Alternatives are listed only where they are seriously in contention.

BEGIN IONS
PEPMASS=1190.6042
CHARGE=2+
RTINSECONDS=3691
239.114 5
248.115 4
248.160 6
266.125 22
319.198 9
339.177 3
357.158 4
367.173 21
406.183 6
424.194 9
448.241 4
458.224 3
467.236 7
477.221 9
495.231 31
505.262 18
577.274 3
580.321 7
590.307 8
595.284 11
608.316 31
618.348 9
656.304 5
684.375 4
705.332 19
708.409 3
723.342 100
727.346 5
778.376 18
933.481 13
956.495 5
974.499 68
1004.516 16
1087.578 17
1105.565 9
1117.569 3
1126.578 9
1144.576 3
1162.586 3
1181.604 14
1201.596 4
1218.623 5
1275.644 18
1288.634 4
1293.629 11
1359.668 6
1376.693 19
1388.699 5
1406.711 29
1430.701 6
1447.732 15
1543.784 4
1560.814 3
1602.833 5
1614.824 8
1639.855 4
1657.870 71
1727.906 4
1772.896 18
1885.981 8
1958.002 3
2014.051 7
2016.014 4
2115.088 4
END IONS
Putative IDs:
#1 AGHTGALDPLATGMLPVC[Carbamidomethyl]LGEATK, probability 0.99
PTMs: carbamidomethylation on C18
Monoisotopic mass: 2379.1927 Da
Mass error: +0.5 ppm
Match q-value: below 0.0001
Source protein: tRNA pseudouridine synthase B (truB, Q7MAY1)
Protein positions: 40-63
Neutral mass: 2379.194 Da
Interpreted peaks: 248.160 y2, 319.198 y3, 448.241 y4, 505.262 y5, 618.348 y6, 778.376 y7, 974.499 y9, 1087.578 y10, 1218.623 y11, 1275.644 y12, 1376.693 y13, 1447.732 y14, 1560.814 y15, 1657.870 y16, 1772.896 y17, 1885.981 y18, 2014.051 y20, 2115.088 y21, 1126.578 y22++, 266.125 b3, 367.173 b4, 424.194 b5, 495.231 b6, 608.316 b7, 723.342 b8, 933.481 b10, 1004.516 b11, 1105.565 b12, 1162.586 b13, 1293.629 b14, 1406.711 b15, 1602.833 b17, 956.495 y9-H2O, 1201.596 y11-NH3, 1359.668 y13-NH3, 1430.701 y14-NH3, 1543.784 y15-NH3, 1639.855 y16-H2O, 248.115 b3-H2O, 406.183 b5-H2O, 477.221 b6-H2O, 590.307 b7-H2O, 705.332 b8-H2O, 1144.576 b13-H2O, 1388.699 b15-H2O, 339.177 a4, 467.236 a6, 580.321 a7, 1181.604 parent-H2O++, 239.114 int HT, 357.158 int PVC[Carbamidomethyl], 656.304 int PVC[Carbamidomethyl]LGE

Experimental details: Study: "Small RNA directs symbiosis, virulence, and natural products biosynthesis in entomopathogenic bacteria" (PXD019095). Biological source: Photorhabdus laumondii. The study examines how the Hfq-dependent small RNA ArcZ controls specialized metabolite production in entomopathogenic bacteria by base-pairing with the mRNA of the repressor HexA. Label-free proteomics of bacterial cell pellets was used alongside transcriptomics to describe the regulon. The enzyme used for digestion was trypsin. Spectra from Q Exactive.